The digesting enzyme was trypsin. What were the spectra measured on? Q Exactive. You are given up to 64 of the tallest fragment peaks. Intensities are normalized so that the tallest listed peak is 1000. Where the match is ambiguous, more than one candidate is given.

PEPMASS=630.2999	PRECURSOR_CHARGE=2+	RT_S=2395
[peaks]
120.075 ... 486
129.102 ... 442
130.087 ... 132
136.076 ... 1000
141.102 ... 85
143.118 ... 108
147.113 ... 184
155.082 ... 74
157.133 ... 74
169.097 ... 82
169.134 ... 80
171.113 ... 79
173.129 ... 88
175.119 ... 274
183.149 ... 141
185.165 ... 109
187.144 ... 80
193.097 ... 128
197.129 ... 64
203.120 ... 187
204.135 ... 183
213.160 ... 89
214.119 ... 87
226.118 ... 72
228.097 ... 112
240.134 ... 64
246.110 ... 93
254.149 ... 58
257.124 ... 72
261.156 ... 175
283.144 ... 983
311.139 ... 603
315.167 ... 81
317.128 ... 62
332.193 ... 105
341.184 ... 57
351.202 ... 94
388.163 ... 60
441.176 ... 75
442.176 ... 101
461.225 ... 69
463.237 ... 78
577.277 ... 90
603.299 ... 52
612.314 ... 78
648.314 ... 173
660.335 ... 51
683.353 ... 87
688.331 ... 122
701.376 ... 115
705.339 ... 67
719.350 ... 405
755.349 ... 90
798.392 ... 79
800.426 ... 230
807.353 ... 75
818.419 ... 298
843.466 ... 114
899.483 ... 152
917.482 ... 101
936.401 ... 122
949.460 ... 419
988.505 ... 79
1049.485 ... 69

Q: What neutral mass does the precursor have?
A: Take the m/z, subtract 1.00728, multiply what remains by 2, and you get 1258.585 Da.

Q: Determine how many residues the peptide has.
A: Residues: 11.

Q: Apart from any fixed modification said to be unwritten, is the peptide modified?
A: No, there is none to report.

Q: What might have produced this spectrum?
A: YFMVAANMANK
Chance of being right: 99%

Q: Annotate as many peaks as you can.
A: 136.076 is immonium Y; 283.144 is a2; 311.139 is b2; 129.102 is y1-18; 949.460 is y9; 719.350 is y7; 818.419 is y8; 147.113 is y1; 261.156 is y2; 648.314 is y6; 130.087 is y1-17; 143.118 is int(VA-28); 332.193 is y3; 442.176 is b3; 577.277 is y5; 315.167 is y3-17; 171.113 is int(VA); 463.237 is y4; 257.124 is int(AAN); 317.128 is int(ANM); 388.163 is int(AANM)